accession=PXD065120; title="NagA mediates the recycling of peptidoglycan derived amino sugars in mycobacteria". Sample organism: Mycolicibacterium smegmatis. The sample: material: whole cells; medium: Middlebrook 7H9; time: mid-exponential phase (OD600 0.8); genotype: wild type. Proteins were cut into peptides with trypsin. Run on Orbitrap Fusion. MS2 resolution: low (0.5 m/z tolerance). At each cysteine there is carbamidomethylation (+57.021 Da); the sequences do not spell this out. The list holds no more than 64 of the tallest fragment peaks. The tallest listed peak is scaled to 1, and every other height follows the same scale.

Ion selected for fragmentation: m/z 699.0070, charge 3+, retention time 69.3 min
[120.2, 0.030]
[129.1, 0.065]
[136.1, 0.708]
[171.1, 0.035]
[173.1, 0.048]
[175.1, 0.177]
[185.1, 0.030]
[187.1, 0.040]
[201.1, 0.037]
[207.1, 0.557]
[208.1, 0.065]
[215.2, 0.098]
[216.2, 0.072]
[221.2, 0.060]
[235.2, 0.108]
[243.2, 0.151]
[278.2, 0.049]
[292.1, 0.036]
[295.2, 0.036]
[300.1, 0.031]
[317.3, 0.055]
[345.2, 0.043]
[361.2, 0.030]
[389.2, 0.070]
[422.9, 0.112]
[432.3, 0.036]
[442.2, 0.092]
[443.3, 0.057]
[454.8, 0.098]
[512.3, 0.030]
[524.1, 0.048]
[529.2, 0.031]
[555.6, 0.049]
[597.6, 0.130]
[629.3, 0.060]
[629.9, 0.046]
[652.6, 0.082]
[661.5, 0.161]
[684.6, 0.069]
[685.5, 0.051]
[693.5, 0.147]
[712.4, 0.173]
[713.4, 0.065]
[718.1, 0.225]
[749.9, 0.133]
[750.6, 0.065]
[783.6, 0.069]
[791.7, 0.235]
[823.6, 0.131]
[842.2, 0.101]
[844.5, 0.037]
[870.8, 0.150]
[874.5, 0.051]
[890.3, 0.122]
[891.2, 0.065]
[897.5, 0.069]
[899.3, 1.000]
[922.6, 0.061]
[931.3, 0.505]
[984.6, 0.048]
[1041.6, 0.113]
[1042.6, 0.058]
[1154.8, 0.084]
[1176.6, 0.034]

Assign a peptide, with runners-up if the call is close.
AYGGTFLQFSDYM[Oxidation]RPAVR (99%)

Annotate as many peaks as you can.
{"y1": 175.1, "y3": 345.2, "y4": 442.2, "y7^2+": 454.8, "y8^2+": 512.3, "y10^2+": 629.3, "y11^2+": 693.5, "y13^2+": 823.6, "y16^2+": 931.3, "b2": 235.2, "b3": 292.1, "a2": 207.1, "immonium F": 120.2, "immonium Y": 136.1}

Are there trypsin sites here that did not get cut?
No.

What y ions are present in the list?
y1, y3, y4, y7, y8, y10, y11, y13 and y16.